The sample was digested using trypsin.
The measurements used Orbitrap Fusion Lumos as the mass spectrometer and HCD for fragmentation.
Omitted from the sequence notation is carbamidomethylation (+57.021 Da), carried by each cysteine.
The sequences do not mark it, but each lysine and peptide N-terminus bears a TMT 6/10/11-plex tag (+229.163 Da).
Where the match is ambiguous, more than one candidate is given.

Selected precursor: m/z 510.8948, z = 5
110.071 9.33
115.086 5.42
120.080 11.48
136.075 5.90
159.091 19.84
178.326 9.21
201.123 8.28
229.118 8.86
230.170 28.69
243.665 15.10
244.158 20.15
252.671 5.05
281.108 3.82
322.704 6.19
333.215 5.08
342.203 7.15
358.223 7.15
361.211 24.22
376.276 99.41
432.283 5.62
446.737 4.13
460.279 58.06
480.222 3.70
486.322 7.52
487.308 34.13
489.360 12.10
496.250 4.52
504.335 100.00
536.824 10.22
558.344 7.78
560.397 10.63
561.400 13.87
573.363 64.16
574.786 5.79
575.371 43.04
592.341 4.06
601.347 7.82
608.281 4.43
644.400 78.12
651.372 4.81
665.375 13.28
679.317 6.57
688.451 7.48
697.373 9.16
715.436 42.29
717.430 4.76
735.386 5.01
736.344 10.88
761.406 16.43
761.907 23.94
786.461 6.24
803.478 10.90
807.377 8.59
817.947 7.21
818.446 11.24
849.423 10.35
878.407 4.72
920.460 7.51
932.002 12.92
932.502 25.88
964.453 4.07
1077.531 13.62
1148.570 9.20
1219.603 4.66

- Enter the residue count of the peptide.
  20 residues.

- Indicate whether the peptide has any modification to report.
  No, there is none to report.

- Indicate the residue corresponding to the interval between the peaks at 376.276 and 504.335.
  Gap 128.059: glutamine (Q), residue mass 128.059.

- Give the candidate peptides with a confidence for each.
  #1 MVLAAAGGVEHQQLLDLAQK | 0.99

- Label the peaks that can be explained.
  [(110.071, "Imm-H"), (201.123, "internal-VE-CO"), (229.118, "internal-VE"), (230.170, "tag ion"), (244.158, "y2-NH3(2+)"), (252.671, "y2(2+)"), (333.215, "a1"), (342.203, "internal-LLD"), (361.211, "b1"), (376.276, "y1"), (432.283, "a2"), (460.279, "b2"), (486.322, "y2-H2O"), (487.308, "y2-NH3"), (504.335, "y2"), (558.344, "y3-NH3"), (573.363, "b3"), (575.371, "y3"), (644.400, "b4"), (688.451, "y4"), (697.373, "b12(2+)"), (715.436, "b5"), (761.406, "b13(2+)"), (761.907, "b13(2+) M+1"), (803.478, "y5"), (817.947, "b14(2+)"), (818.446, "b14(2+) M+1"), (932.002, "b16(2+)"), (932.502, "b16(2+) M+1")]

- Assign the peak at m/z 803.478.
  m/z 803.478 represents y5, namely the last 5 residues (DLAQK), charge 1+.

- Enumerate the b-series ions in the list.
  b1, b2, b3, b4, b5, b12, b13, b14 and b16.

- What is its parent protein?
  Cytochrome b-c1 complex subunit 1, mitochondrial (UQCRC1, P31930), residues 229 to 248.

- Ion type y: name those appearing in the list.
  y1, y2, y3, y4 and y5.